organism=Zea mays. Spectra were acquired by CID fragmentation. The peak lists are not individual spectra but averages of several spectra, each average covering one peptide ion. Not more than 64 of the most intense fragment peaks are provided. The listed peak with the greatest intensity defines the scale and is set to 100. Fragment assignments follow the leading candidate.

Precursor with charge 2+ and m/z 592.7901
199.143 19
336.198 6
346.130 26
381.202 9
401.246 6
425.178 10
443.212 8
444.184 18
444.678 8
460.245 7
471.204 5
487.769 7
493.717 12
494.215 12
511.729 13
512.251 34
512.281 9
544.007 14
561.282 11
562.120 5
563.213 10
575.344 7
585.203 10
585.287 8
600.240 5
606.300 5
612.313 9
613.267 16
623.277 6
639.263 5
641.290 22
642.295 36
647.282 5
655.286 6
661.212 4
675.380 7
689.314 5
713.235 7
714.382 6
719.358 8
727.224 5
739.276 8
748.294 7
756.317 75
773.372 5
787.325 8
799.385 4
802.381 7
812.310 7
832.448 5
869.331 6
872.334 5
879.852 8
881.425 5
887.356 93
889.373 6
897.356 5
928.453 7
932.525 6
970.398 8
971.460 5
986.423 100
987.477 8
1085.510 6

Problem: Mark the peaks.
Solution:
ion	m/z
b2	199.143
y7^2+	444.184
y7^2+ iso1	444.678
y8^2+	493.717
y8^2+ iso1	494.215
y4	512.251
y5-H2O	623.277
y5	641.290
y6	756.317
y7-H2O	869.331
b8	881.425
y7	887.356
y8	986.423
y9	1085.510

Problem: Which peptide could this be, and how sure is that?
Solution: {"VVVMDEAHER": 0.99}

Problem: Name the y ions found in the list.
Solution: y4, y5, y6, y7, y8 and y9.

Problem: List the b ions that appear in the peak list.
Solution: b2 and b8.

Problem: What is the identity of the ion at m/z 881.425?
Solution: The peak at m/z 881.425 is assigned to b8, which represents the first 8 residues (VVVMDEAH), charge 1+.